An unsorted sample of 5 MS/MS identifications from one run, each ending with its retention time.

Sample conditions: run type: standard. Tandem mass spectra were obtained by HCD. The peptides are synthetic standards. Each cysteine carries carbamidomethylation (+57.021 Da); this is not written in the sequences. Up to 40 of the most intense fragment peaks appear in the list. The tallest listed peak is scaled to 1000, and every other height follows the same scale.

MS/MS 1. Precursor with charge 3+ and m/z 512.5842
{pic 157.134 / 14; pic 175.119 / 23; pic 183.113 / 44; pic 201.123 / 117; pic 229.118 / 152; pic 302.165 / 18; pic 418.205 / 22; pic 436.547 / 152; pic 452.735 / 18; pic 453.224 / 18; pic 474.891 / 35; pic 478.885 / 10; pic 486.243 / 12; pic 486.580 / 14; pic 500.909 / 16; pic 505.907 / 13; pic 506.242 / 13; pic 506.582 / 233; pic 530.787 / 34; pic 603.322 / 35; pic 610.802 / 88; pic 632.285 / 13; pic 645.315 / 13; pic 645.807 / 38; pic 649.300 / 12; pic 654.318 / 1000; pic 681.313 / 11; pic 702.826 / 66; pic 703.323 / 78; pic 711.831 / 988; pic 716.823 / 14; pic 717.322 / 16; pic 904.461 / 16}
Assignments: y1 +R at 175.119; y3 +NE at 418.205; y5 +GK at 603.322; y5²⁺ at 302.165; y8 +PGF at 904.461; y8²⁺ at 452.735; y9²⁺ +R at 530.787; y10²⁺ +C at 610.802; y11²⁺ +S at 654.318; y11³⁺ at 436.547; y12²⁺ +D at 711.831; y12³⁺ at 474.891; b2 +LD at 229.118; b5 +SCR at 632.285; b12²⁺ at 681.313; y11-H2O²⁺ at 645.315; y11-NH3²⁺ at 645.807; y12-H2O²⁺ at 702.826; y12-NH3²⁺ at 703.323; a2 at 201.123; parent-H2O³⁺ at 506.582
Putative IDs:
1) LDSCRPGFGKNER (confidence 99%)
Elution time: 15.6 minutes

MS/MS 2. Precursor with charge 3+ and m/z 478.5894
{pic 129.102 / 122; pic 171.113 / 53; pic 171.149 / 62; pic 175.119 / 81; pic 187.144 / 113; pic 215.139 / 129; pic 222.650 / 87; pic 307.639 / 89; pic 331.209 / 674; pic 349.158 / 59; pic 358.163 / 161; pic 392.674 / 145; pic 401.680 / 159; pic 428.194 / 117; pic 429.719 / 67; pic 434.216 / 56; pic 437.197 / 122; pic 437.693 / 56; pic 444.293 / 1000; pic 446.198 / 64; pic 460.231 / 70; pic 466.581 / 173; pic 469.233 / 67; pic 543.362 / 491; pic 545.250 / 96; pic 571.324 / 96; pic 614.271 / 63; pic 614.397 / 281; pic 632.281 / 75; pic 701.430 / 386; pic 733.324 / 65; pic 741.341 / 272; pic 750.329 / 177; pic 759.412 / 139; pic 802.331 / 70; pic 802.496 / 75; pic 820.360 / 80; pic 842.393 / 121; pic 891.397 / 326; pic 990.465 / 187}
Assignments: y1 +R at 175.119; y3 +GV at 331.209; y4 +I at 444.293; y4²⁺ at 222.650; y5 +V at 543.362; y6 +A at 614.397; y7 +S at 701.430; b4 at 545.250; b5 +S at 632.281; b6 +T at 733.324; b7 +S at 820.360; b8 +A at 891.397; b8²⁺ at 446.198; b9 +V at 990.465; b5-H2O at 614.271; b5-H2O²⁺ at 307.639; b6-H2O²⁺ at 358.163; b7-H2O²⁺ at 401.680; b8-H2O²⁺ at 437.197; b8-NH3²⁺ at 437.693; int AV at 171.113
Putative IDs:
1) KCQQSTSAVIGVR (confidence 99%)
Elution time: 21.0 minutes

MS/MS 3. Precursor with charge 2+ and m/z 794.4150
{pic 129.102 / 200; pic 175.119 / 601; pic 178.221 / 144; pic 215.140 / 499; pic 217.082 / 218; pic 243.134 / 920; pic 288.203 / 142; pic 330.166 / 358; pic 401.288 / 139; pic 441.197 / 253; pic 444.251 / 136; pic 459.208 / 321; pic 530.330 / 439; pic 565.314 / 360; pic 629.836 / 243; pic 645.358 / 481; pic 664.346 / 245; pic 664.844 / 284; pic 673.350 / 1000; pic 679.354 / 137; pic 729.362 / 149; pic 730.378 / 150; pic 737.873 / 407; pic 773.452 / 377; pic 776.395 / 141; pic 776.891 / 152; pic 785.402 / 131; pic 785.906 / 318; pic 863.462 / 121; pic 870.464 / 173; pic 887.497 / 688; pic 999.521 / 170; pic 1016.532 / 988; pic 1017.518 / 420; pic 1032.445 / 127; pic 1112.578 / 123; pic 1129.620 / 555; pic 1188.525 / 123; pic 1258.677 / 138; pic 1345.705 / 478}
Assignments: y1 +R at 175.119; y2 +L at 288.203; y3 +I at 401.288; y4 +E at 530.330; y5 +D at 645.358; y6 +K at 773.452; y7 +N at 887.497; y7²⁺ at 444.251; y8 +E at 1016.532; y9 +L at 1129.620; y9²⁺ at 565.314; y10²⁺ +E at 629.836; y11 +S at 1345.705; y11²⁺ at 673.350; y12²⁺ +E at 737.873; b2 +LE at 243.134; b3 +S at 330.166; b4 +E at 459.208; y7-NH3 at 870.464; y11-H2O²⁺ at 664.346; y11-NH3²⁺ at 664.844; y12-NH3²⁺ at 729.362; b4-H2O at 441.197; a2 at 215.140; parent-NH3²⁺ at 785.906; int ES at 217.082
Putative IDs:
1) LESELENKDEILR (confidence 99%)
Elution time: 30.8 minutes

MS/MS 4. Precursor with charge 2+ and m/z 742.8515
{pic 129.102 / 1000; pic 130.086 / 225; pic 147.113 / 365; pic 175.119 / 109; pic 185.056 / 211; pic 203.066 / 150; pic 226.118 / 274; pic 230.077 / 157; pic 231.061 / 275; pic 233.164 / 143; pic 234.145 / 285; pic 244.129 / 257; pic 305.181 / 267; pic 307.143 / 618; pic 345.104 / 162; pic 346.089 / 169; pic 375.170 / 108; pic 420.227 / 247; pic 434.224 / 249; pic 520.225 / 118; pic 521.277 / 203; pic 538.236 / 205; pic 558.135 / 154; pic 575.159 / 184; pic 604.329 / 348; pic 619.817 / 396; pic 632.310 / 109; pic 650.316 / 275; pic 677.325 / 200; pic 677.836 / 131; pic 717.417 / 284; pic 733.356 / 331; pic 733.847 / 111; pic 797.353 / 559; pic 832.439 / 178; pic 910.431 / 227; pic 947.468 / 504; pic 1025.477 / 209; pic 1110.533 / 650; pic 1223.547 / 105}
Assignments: y1 +K at 147.113; y2 +S at 234.145; y3 +A at 305.181; y4 +E at 434.224; y6 +GL at 604.329; y7 +L at 717.417; y8 +D at 832.439; y9 +D at 947.468; y10 +Y at 1110.533; y11²⁺ +K at 619.817; y12²⁺ +D at 677.325; b3 +MDK at 375.170; b4 +Y at 538.236; y1-H2O at 129.102; y1-NH3 at 130.086; b4-H2O at 520.225; parent-H2O²⁺ at 733.847; int DD-CO at 203.066; int DD at 231.061; int DK at 244.129
Putative IDs:
1) MDKYDDLGLEASK (confidence 99%)
Elution time: 29.1 minutes

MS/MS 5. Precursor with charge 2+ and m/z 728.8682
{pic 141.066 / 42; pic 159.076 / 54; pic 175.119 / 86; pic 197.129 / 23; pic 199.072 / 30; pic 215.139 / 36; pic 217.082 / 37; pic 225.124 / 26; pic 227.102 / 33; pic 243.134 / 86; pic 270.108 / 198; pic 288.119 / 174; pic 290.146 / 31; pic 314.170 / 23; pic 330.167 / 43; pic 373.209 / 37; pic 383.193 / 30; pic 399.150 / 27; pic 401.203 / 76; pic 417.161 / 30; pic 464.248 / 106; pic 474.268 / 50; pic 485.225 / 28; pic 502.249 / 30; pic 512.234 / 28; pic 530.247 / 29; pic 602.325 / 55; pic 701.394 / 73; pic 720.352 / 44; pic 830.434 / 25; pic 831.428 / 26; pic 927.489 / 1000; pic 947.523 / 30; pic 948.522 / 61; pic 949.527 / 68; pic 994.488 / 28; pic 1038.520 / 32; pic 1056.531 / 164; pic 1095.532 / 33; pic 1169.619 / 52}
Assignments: y1 +R at 175.119; y2 +D at 290.146; y4 +AI at 474.268; y5 +Q at 602.325; y6 +V at 701.394; y7 +E at 830.434; y8 +P at 927.489; y8²⁺ at 464.248; y9 +E at 1056.531; y10 +L at 1169.619; b2 +AS at 159.076; b3 +E at 288.119; b4 +L at 401.203; b5 +E at 530.247; y9-H2O at 1038.520; b2-H2O at 141.066; b3-H2O at 270.108; b4-H2O at 383.193; b5-H2O at 512.234; a4 at 373.209; a5 at 502.249; parent-NH3²⁺ at 720.352; int SE-H2O at 199.072; int EL-CO at 215.139; int SE at 217.082; int EL-H2O at 225.124; int EP at 227.102; int EL at 243.134; int SEL at 330.167
Putative IDs:
1) ASELEPEVQAIDR (confidence 99%)
Elution time: 33.4 minutes